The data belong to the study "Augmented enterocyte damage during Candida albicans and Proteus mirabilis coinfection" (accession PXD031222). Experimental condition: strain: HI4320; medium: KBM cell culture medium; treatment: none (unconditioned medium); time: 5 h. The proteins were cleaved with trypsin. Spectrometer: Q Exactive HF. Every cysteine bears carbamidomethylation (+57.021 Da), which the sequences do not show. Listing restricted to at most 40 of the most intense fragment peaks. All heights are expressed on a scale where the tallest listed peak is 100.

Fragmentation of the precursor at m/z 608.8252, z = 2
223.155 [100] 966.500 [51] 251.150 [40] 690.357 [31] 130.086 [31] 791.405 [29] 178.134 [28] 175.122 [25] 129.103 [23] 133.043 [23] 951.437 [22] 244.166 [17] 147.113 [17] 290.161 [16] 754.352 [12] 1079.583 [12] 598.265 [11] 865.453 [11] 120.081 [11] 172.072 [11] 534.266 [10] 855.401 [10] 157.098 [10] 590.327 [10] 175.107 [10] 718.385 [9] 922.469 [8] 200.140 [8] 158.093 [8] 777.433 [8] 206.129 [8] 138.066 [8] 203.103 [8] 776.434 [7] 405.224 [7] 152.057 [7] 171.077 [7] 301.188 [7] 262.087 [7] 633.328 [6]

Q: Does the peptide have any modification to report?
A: No modifications to list.

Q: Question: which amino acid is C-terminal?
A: Arginine, written R.

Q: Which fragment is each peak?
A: F immonium (120.081), y1-NH3 (158.093), y1 (175.122), a2 (223.155), b2 (251.150), y6 (590.327), y7 (718.385), y8 (865.453), y9 (966.500), y10 (1079.583)

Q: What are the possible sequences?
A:
1. HITFQGGTSLR, probability 99%

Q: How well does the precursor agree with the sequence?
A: By calculation the m/z is 608.8253, which means an error of -0.1 ppm.

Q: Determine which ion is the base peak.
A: The peak at m/z 223.155 is a2: the first 2 residues (HI), charge 1+, minus CO.

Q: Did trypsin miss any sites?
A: Zero missed sites.

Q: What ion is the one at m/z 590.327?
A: m/z 590.327, ion y6, the last 6 residues (GGTSLR), charge 1+.